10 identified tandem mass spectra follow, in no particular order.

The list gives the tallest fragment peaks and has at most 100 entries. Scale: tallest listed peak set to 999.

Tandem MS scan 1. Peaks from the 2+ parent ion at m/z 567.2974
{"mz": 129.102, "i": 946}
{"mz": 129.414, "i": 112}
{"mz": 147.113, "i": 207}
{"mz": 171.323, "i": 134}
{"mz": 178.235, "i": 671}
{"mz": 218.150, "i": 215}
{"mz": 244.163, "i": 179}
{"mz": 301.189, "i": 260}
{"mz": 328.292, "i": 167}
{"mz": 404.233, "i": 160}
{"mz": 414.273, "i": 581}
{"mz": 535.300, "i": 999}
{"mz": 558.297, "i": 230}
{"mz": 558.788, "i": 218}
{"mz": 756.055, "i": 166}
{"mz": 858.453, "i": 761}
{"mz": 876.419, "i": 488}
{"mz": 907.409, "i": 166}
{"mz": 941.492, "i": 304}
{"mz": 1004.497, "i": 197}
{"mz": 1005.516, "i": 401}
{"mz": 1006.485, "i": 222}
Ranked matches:
1) KM[+15.9949]TVEDLGPK | 99%
Chemical formula: C48H84N12O17S
Calculated mass: 1132.5798 Da
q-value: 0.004
Annotated peaks:
  129.10 y(1)-H2O
  147.11 y(1)
  244.16 y(2)
  301.19 y(3)
  414.27 y(4)
  535.30 parent-CH4SO^2
  558.30 parent-H2O^2
  558.79 parent-NH3^2
  858.45 y(8)
  941.49 y(9)-CH4SO

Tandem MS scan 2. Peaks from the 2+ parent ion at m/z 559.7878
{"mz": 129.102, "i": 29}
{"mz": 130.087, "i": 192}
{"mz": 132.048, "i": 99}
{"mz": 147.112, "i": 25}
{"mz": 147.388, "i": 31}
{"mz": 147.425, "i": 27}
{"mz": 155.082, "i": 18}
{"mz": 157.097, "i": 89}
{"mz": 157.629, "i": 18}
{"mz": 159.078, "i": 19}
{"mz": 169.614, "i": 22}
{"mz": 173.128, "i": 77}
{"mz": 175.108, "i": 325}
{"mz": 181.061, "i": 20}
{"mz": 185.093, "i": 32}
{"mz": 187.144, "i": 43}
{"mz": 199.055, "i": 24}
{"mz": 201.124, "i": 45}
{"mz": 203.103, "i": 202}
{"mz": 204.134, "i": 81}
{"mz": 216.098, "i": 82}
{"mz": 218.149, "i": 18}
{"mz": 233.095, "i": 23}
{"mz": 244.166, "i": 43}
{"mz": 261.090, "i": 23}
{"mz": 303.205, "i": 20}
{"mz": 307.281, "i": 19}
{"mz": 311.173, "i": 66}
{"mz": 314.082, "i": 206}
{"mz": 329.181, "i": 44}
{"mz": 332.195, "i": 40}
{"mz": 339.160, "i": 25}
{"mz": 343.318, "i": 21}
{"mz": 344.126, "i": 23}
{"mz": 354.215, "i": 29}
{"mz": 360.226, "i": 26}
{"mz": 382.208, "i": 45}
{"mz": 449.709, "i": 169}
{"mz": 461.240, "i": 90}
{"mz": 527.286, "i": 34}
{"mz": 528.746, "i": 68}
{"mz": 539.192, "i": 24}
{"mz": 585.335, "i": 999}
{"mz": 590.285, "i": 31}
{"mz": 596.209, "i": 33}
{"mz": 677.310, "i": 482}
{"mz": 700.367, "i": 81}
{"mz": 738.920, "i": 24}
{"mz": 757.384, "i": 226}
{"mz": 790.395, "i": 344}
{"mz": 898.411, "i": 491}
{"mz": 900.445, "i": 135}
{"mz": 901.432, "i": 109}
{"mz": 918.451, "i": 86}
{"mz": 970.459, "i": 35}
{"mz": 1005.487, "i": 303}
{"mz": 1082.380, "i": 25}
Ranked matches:
1) ISQLSEENAK | 99%
Chemical formula: C46H79N13O19
Calculated mass: 1117.5615 Da
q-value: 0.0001
From protein: Golgin subfamily A member 4-like isoform X1 (LOC113492689, A0A7E5VCV9)
Annotated peaks:
  129.10 y(1)-H2O
  130.09 y(1)-NH3
  147.11 y(1)
  173.13 a(2)
  201.12 b(2)
  218.15 y(2)
  311.17 b(3)-H2O
  329.18 b(3)
  332.20 y(3)
  339.16 y(6)^2
  461.24 y(4)
  590.29 y(5)
  677.31 y(6)
  790.40 y(7)
  900.45 y(8)-H2O
  901.43 b(8)
  918.45 y(8)
  1005.49 y(9)

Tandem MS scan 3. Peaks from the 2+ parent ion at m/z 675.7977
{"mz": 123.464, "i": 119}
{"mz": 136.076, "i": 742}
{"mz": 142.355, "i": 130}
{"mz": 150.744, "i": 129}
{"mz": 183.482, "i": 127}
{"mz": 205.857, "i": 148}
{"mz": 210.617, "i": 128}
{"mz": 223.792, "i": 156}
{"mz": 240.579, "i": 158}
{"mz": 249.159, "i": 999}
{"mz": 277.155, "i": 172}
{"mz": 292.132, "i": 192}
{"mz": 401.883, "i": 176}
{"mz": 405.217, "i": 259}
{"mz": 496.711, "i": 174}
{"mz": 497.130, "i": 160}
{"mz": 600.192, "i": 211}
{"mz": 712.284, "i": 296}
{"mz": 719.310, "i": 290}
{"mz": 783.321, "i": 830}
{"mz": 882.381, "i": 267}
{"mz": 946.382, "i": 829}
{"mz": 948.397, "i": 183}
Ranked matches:
1) LYQYASTDM[+15.9949]DK | 90%
Chemical formula: C58H87N13O22S
Calculated mass: 1349.5809 Da
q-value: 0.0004
Annotated peaks:
  136.08 immonium Y
  249.16 a(2)
  277.16 b(2)
  292.13 internal-YQ
  405.22 b(3)
  712.28 y(6)
  783.32 y(7)
  882.38 y(8)-CH4SO
  946.38 y(8)

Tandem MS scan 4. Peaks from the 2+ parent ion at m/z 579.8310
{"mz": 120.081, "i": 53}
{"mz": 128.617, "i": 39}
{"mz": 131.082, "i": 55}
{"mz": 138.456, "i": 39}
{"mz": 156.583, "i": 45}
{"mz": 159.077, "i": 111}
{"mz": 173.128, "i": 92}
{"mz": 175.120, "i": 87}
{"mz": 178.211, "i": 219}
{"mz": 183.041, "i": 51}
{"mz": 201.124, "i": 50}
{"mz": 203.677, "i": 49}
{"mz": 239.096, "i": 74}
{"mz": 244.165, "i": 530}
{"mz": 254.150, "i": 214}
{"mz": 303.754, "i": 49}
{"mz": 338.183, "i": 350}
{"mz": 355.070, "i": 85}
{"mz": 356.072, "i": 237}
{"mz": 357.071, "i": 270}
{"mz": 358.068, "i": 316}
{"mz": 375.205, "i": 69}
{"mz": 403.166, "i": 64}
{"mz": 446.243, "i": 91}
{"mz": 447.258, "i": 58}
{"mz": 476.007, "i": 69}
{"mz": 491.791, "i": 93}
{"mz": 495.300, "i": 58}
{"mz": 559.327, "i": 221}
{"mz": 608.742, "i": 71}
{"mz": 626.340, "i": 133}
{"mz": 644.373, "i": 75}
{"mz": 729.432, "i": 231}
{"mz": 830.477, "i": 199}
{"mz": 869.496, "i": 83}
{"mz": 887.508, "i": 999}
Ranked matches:
1) ASLGTGILAMPK | 99%
Chemical formula: C51H91N13O15S
Calculated mass: 1157.6478 Da
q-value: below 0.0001
Annotated peaks:
  131.08 a(2)
  159.08 b(2)
  173.13 internal-SL-CO
  201.12 internal-SL
  244.17 y(2)
  254.15 b(3)-H2O
  375.21 y(3)
  446.24 y(4)
  491.79 y(10)-H2O^2
  559.33 y(5)
  729.43 y(7)
  830.48 y(8)
  869.50 y(9)-H2O
  887.51 y(9)

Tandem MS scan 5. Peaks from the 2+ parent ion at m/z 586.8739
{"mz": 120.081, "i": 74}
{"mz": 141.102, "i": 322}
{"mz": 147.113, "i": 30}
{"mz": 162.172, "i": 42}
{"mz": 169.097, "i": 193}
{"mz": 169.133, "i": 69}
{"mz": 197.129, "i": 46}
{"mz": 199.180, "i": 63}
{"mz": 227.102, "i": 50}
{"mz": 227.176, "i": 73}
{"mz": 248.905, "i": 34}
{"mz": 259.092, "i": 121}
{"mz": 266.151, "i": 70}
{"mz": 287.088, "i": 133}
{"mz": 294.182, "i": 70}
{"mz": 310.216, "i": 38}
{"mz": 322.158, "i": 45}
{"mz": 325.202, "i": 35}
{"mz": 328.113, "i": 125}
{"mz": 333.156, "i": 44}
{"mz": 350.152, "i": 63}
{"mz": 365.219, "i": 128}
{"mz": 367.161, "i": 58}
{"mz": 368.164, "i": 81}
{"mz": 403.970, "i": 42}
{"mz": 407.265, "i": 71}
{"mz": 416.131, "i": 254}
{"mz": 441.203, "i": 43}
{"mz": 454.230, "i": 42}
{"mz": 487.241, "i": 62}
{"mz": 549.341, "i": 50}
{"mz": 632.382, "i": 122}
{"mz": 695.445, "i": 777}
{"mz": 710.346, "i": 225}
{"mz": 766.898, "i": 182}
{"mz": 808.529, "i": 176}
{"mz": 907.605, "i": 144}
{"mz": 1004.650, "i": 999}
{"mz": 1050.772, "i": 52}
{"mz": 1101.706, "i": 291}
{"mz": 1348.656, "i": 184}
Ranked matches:
1) APPVLPPVAALK | 99%
Chemical formula: C57H97N13O13
Calculated mass: 1171.7329 Da
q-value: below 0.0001
Annotated peaks:
  141.10 a(2)
  147.11 y(1)
  169.10 b(2)
  169.13 internal-PV-CO
  197.13 internal-PV
  266.15 b(3)
  294.18 internal-PPV
  365.22 b(4)
  407.27 internal-PPVL
  549.34 internal-PPVAAL
  695.45 y(7)
  808.53 y(8)
  907.61 y(9)
  1004.65 y(10)
  1101.71 y(11)

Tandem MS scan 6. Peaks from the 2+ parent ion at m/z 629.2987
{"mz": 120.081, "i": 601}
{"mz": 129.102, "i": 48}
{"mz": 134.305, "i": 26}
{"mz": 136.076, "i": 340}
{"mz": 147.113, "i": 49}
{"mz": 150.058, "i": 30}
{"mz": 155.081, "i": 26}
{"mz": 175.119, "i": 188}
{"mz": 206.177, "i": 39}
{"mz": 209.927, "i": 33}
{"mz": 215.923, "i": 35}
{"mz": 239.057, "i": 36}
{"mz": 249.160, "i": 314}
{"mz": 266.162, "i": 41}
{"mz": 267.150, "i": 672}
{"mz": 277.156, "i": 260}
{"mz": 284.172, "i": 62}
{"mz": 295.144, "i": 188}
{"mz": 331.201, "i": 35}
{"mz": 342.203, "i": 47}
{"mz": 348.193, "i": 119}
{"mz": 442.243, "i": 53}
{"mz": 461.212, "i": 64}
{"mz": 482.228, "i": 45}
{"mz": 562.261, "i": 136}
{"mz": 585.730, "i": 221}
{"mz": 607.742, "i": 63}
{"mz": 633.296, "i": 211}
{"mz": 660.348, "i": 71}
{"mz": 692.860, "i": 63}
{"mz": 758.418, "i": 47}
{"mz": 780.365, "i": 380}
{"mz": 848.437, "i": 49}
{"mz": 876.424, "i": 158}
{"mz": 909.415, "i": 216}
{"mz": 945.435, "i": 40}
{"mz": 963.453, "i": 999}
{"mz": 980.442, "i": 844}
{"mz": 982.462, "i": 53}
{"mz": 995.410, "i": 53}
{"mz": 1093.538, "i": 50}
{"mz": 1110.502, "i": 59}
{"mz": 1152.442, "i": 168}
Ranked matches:
1) FFSSEAFSAHK | 99%
Chemical formula: C59H80N14O17
Calculated mass: 1256.5826 Da
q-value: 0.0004
Annotated peaks:
  120.08 immonium F
  129.10 y(1)-H2O
  147.11 y(1)
  266.16 y(2)-H2O
  267.15 a(2)
  284.17 y(2)
  295.14 b(2)
  442.24 y(4)
  482.23 y(9)^2
  660.35 y(6)
  876.42 y(8)
  945.44 y(9)-H2O
  963.45 y(9)

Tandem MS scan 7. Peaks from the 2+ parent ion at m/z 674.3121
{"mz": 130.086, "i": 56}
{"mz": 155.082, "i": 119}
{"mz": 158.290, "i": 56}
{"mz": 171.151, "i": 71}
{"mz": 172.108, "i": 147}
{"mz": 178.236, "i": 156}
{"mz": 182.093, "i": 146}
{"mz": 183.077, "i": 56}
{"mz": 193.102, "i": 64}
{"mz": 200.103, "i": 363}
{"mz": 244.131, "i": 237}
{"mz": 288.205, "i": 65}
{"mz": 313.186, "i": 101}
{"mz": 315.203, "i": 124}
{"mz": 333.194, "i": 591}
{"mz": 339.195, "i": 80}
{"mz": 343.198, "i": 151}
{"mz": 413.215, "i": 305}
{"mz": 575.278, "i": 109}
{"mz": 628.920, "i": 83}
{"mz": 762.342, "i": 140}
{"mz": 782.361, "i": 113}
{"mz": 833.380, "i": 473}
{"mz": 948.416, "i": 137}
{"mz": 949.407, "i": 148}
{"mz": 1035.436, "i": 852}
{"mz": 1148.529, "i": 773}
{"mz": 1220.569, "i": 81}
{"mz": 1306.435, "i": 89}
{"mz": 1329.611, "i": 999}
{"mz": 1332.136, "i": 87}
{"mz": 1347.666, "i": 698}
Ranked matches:
1) QALSDASFDHEK | 99%
Chemical formula: C57H86N16O22
Calculated mass: 1346.6103 Da
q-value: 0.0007
From protein: T-complex protein 1 subunit beta (LOC113508363, A0A7E5X1U5)
Annotated peaks:
  130.09 y(1)-NH3
  172.11 a(2)
  182.09 b(2)-H2O
  183.08 b(2)-NH3
  200.10 b(2)
  313.19 b(3)
  413.22 y(3)
  762.34 y(6)
  833.38 y(7)
  948.42 y(8)
  1035.44 y(9)
  1148.53 y(10)

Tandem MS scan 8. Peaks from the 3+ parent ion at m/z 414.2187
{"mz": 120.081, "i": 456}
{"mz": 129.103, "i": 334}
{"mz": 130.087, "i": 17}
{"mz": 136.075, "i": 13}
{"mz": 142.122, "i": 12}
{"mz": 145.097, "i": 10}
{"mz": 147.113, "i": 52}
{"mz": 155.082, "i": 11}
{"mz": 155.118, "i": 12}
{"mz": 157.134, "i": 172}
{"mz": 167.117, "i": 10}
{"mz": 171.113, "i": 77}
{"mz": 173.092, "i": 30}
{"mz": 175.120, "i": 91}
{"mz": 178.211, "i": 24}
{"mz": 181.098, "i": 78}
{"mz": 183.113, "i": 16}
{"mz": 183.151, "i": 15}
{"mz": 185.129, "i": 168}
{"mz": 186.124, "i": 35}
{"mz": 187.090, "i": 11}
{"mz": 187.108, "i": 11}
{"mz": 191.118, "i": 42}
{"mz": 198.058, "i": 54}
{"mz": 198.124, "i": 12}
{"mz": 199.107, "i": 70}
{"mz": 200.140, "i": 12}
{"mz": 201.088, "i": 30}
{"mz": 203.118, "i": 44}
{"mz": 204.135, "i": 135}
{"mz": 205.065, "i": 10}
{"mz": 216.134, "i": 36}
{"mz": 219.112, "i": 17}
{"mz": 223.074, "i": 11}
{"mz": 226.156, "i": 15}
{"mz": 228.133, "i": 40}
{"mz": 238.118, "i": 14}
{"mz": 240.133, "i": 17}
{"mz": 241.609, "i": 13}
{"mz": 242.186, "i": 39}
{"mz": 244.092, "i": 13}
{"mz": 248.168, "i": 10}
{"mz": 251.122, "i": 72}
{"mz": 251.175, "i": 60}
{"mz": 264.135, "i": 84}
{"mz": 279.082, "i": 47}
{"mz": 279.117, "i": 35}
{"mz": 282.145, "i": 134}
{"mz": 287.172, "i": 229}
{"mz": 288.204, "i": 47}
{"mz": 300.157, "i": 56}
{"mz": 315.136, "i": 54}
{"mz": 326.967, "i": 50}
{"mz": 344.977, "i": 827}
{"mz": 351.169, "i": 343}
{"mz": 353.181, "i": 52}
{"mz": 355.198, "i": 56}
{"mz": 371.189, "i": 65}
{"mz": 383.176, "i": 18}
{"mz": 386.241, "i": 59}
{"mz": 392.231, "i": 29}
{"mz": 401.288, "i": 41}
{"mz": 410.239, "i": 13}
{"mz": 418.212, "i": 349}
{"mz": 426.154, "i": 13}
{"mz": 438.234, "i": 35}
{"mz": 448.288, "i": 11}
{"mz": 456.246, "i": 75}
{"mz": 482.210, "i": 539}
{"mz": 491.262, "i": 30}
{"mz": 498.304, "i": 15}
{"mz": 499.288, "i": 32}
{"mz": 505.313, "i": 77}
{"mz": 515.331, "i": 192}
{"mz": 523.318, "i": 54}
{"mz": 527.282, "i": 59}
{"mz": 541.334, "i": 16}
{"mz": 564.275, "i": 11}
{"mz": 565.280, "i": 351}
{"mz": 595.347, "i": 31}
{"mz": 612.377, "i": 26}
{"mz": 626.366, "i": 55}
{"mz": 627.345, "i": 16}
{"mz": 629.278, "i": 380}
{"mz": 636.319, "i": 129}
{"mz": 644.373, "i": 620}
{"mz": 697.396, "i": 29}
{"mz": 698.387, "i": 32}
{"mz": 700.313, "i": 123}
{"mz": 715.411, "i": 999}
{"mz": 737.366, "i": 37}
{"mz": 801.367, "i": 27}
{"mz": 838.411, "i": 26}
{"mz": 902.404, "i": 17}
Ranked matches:
1) LKPTTAFMM[+15.9949]GK | 98%
Chemical formula: C55H93N13O15S2
Calculated mass: 1239.6356 Da
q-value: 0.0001
Annotated peaks:
  120.08 immonium F
  129.10 y(1)-H2O
  130.09 y(1)-NH3
  147.11 y(1)
  186.12 y(2)-H2O
  187.11 y(2)-NH3
  204.14 y(2)
  241.61 y(4)^2
  242.19 b(2)
  282.15 internal-PTT-H2O
  287.17 y(3)-CH4SO
  300.16 internal-PTT
  351.17 y(3)
  371.19 internal-PTTA
  418.21 y(4)-CH4SO
  426.15 internal-FMM[+15.9949]
  482.21 y(4)
  523.32 b(5)-H2O
  541.33 b(5)
  564.28 y(10)^2
  565.28 y(5)-CH4SO
  595.35 b(6)-NH3
  612.38 b(6)
  629.28 y(5)
  636.32 y(6)-CH4SO
  700.31 y(6)
  737.37 y(7)-CH4SO
  801.37 y(7)
  838.41 y(8)-CH4SO
  902.40 y(8)

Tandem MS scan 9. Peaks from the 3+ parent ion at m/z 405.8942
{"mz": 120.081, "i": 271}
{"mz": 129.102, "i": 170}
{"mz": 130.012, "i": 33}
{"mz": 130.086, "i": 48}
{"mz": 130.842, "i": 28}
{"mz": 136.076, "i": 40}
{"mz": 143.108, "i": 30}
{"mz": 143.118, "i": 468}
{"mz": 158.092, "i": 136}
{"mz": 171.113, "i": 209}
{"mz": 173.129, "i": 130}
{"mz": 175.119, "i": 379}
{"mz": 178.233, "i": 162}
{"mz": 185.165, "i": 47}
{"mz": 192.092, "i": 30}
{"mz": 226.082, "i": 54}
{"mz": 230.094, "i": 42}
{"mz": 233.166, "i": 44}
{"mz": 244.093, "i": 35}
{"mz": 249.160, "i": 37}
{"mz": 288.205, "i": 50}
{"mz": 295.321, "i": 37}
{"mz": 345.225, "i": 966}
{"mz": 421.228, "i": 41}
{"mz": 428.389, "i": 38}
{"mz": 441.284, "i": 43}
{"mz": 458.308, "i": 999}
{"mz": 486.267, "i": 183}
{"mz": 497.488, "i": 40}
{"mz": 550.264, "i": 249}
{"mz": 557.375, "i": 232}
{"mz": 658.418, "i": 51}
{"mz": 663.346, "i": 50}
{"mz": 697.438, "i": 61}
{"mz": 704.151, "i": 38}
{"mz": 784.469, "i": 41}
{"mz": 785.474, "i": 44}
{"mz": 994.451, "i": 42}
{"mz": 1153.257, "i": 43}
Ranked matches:
1) AVENSGTVIGLR | 99%
Chemical formula: C51H90N16O18
Calculated mass: 1214.6619 Da
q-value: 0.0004
Annotated peaks:
  143.12 a(2)
  158.09 y(1)-NH3
  171.11 b(2)
  175.12 y(1)
  226.08 internal-EN-H2O
  244.09 internal-EN
  288.21 y(2)
  345.23 y(3)
  441.28 y(4)-NH3
  458.31 y(4)
  557.38 y(5)
  697.44 y(7)-H2O
  784.47 y(8)-H2O

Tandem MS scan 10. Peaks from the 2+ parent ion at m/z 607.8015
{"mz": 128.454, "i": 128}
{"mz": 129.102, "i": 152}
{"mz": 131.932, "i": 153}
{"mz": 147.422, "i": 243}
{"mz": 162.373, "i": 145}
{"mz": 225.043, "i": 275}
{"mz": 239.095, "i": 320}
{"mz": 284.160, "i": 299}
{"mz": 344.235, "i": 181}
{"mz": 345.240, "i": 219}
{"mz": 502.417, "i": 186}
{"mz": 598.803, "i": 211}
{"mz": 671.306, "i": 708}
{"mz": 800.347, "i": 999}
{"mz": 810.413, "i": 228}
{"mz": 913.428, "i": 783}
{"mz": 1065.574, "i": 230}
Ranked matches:
1) STIIEHNMNR | 90%
Chemical formula: C49H83N17O17S
Calculated mass: 1213.5874 Da
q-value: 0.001
Annotated peaks:
  284.16 b(3)-H2O
  598.80 parent-H2O^2
  671.31 y(5)
  800.35 y(6)
  913.43 y(7)

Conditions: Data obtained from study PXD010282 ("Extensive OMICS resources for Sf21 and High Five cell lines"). The study covers Spodoptera frugiperda and Trichoplusia ni. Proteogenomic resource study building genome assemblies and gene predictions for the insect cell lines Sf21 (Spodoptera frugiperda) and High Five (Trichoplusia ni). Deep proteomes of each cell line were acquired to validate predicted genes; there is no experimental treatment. The peptides come from proteins digested with trypsin. The peak lists were processed by MaxQuant, which moves fragments of known charge to their 1+ m/z.